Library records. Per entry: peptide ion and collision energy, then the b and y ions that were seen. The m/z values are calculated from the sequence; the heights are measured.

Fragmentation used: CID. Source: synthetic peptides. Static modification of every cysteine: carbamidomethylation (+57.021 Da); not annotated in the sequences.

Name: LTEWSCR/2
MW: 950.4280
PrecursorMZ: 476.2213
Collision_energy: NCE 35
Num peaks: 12
175.119 5 y1
215.139 31 b2
335.150 14 y2
344.182 9 b3
369.155 9 y5++
419.679 12 y6++
422.182 45 y3
530.261 10 b4
608.261 60 y4
617.293 2 b5
737.304 100 y5
838.351 13 y6

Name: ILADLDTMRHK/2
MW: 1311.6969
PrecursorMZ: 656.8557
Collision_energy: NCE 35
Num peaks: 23
227.175 30 b2
284.172 13 y2
298.213 9 b3
413.239 39 b4
440.273 22 y3
450.740 22 y7++
508.253 30 y8++
515.273 13 b9++
526.324 17 b5
543.772 100 y9++
571.313 30 y4
583.803 22 b10++
600.314 52 y10++
641.350 48 b6
672.361 87 y5
742.398 9 b7
787.388 57 y6
873.439 4 b8
900.472 74 y7
1015.499 26 y8
1029.540 57 b9
1086.536 52 y9
1166.599 52 b10

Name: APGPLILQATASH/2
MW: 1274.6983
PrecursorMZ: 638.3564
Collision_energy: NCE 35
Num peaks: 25
226.119 4 b3
243.109 11 y2
314.146 9 y3
364.190 2 y7++
415.194 13 y4
420.732 3 y8++
436.255 10 b5
477.274 5 y9++
486.231 26 y5
525.801 42 y10++
549.340 38 b6
554.311 31 y11++
602.838 100 y12++
614.289 44 y6
662.424 11 b7
727.373 83 y7
790.482 12 b8
840.457 33 y8
861.519 8 b9
953.541 8 y9
962.567 12 b10
1033.604 16 b11
1050.594 16 y10
1107.616 29 y11
1120.636 25 b12

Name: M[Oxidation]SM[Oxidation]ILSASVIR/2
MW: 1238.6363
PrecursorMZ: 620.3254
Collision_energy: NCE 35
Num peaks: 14
175.119 2 y1
235.075 2 b2
288.203 12 y2
316.690 2 y6++
382.110 4 b3
387.271 1 y3
474.303 1 y4
495.194 2 b4
503.292 100 y9++
608.278 2 b5
858.541 24 y8
952.448 4 b9
1005.576 12 y9
1065.532 10 b10

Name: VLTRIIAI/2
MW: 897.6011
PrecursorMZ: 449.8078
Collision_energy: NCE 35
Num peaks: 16
132.102 9 y1
203.139 48 y2
213.160 17 b2
314.207 2 b3
316.223 5 y3
348.742 5 b6++
384.261 41 b7++
400.274 2 y7++
429.307 3 y4
470.309 3 b4
583.393 11 b5
585.408 3 y5
686.456 54 y6
696.477 100 b6
767.514 60 b7
799.540 2 y7

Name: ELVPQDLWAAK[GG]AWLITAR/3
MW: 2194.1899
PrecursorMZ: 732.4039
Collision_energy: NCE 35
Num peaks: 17
243.134 22 b2
342.202 28 b3
347.204 22 y3
460.288 56 y4
536.817 17 y8++
572.335 17 y9++
573.372 56 y5
607.854 22 y10++
683.362 6 b11++
700.893 17 y11++
757.436 6 y12++
759.451 44 y6
814.949 17 y13++
830.488 28 y7
868.462 6 b14++
878.978 6 y14++
977.039 100 y16++